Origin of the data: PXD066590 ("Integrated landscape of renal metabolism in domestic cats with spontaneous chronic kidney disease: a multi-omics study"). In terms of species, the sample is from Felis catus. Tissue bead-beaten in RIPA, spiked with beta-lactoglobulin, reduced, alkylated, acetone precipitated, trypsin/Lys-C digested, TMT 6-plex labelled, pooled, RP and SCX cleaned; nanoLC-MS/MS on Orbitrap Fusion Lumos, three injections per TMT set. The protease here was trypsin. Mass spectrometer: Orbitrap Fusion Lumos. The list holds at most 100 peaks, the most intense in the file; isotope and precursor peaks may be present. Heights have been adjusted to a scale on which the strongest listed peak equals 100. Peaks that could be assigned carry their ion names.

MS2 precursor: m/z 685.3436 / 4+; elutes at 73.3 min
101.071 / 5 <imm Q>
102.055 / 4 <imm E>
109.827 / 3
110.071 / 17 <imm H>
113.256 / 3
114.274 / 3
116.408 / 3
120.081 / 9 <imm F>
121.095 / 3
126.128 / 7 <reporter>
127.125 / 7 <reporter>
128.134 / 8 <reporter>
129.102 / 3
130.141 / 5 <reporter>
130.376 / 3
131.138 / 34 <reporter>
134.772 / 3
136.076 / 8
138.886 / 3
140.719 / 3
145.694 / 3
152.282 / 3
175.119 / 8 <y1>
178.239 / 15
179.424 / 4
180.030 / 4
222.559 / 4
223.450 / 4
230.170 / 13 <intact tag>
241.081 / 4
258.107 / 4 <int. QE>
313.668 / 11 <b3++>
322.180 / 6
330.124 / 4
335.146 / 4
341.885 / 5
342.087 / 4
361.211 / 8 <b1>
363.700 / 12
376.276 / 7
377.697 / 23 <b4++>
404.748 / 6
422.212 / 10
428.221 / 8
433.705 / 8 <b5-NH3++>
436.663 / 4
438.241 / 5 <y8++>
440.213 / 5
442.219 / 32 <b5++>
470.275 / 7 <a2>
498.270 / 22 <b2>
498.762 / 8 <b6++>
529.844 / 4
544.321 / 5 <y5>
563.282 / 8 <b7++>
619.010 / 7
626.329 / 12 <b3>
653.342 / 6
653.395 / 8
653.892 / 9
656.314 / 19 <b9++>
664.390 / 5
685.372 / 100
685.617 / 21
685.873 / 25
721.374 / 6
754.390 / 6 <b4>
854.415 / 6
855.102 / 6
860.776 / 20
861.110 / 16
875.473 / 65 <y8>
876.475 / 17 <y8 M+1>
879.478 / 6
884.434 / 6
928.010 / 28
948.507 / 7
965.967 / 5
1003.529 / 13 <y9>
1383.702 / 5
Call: [+229.1629]-MHQQELEEGISSHQPSFAALNR
Match probability: 99%
Other candidates: none
Theoretical neutral mass: 2737.3445 Da
Mass error: +0.3 ppm
Cleavages seen: 12 of 21
Protein match: Utrophin (UTRN, A0ABI7X2K6)
Location: 2020-2041
Species: Felis catus
Order not fixed by the main ion series: E8-G9, I10-H13, P15-F17, A18-N21